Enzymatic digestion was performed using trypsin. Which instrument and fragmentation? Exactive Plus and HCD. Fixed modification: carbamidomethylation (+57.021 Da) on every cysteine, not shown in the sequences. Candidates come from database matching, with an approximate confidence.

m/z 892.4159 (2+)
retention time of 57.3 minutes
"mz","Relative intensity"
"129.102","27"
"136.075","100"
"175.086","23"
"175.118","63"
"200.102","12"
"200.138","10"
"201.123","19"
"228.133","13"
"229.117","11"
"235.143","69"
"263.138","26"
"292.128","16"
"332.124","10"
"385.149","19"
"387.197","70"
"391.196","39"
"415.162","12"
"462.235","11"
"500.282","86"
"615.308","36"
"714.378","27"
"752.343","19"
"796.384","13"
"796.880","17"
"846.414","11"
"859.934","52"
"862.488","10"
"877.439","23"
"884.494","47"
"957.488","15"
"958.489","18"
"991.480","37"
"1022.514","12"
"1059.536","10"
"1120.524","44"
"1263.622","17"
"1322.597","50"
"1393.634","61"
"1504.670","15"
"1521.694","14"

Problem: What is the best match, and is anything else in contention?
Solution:
- YVQAW[Oxidation]ENYVDLPDR 90%

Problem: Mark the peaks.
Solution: imm Y at 136.075 | y1 at 175.118 | internal-QA at 200.102 | internal-VQ-28 at 200.138 | internal-DL-28 at 201.123 | internal-VQ at 228.133 | internal-DL at 229.117 | a2 at 235.143 | b2 at 263.138 | internal-W[Oxidation]E at 332.124 | y3 at 387.197 | b3 at 391.196 | b4 at 462.235 | y4 at 500.282 | y5 at 615.308 | y6 at 714.378 | y12-18^2 at 752.343 | y7 at 877.439 | y8 at 991.480 | y9 at 1120.524 | y10 at 1322.597 | y11 at 1393.634 | y12-17 at 1504.670 | y12 at 1521.694